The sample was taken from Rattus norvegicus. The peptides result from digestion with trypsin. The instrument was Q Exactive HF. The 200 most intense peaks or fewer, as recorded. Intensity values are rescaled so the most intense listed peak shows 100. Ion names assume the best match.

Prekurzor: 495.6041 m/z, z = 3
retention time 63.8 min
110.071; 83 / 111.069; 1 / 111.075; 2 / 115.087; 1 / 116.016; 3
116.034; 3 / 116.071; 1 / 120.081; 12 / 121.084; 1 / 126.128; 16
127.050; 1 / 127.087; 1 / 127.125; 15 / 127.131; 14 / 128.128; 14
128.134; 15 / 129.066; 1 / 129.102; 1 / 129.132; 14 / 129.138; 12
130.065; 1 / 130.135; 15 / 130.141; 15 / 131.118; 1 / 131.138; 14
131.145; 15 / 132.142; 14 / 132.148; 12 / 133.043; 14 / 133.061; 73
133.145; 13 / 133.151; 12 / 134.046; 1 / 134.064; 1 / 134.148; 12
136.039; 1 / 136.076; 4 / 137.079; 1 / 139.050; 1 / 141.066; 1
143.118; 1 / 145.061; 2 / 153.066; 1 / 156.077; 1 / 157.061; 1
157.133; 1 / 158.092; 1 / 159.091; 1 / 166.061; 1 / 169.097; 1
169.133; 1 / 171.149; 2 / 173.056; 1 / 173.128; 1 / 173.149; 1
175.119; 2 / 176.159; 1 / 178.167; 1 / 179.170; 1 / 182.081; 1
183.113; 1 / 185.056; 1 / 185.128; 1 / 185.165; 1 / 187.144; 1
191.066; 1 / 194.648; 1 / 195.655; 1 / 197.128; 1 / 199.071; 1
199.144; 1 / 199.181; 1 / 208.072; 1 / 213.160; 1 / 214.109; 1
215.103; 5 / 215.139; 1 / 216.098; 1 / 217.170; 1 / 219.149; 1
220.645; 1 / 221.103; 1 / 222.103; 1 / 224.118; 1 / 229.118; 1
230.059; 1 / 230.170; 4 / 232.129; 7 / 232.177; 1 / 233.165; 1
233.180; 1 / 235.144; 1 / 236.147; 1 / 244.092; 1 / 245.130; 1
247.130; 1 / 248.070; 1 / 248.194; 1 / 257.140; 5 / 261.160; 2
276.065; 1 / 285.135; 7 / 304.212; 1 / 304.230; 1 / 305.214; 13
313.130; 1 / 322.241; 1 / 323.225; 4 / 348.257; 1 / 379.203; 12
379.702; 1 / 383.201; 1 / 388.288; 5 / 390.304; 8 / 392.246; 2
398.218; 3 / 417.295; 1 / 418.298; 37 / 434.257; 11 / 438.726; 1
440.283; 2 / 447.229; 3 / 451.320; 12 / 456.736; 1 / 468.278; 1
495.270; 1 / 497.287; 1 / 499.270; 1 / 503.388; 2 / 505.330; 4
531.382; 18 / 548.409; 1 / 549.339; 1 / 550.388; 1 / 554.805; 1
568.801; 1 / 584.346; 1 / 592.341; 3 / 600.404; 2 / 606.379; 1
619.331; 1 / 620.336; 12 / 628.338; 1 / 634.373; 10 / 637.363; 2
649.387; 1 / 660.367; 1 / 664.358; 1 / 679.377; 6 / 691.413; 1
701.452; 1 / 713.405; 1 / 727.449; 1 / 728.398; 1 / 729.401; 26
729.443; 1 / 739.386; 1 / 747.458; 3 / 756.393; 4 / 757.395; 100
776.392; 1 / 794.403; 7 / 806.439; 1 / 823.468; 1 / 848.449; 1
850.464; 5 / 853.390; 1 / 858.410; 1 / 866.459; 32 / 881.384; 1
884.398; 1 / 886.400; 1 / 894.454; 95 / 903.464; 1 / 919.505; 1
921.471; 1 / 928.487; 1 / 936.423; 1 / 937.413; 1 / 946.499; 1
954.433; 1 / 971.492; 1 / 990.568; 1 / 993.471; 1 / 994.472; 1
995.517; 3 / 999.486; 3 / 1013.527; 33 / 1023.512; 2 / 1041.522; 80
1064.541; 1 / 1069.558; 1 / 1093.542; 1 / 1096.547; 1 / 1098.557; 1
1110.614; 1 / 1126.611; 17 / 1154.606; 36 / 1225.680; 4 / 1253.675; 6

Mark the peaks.
232.129  y(2) +VN
434.257  b(1) +(tmtpro)-E
620.336  b(2) +W
757.395  b(3) +H
379.203  b(3)^2+
894.454  b(4) +H
1041.522  b(5) +F
1154.606  b(6) +L
1253.675  b(7) +V
116.034  y(1)-NH3
215.103  y(2)-NH3
848.449  y(7)-NH3
739.386  b(3)-H2O
438.726  b(4)-H2O^2+
1023.512  b(5)-H2O
568.801  b(6)-H2O^2+
592.341  a(2)
729.401  a(3)
866.459  a(4)
1013.527  a(5)
1126.611  a(6)
1225.680  a(7)
171.149  int VV-CO
185.165  int LV-CO
199.144  int VV
213.160  int LV
233.165  int FL-CO
257.140  int HF-CO
261.160  int FL
285.135  int HF
398.218  int HFL
497.287  int HFLV
110.071  immonium H
120.081  immonium F
159.091  immonium W
305.214  tag ion
126.128  reporter
127.125  reporter
127.131  reporter
128.128  reporter
128.134  reporter
129.132  reporter
129.138  reporter
130.135  reporter
130.141  reporter
131.138  reporter
131.145  reporter
132.142  reporter
132.148  reporter
133.145  reporter
133.151  reporter
134.148  reporter
111.075  immonium H iso1
121.084  immonium F iso1
379.702  b(3)^2+ iso1

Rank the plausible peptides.
#1 (tmtpro)-EWHHFLVVN, confident, 99%

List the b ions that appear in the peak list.
b1, b2, b3, b4, b5, b6 and b7.

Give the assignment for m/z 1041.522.
The peak at m/z 1041.522 comes from b(5), that is, the first 5 residues (EWHHF), charge 1+.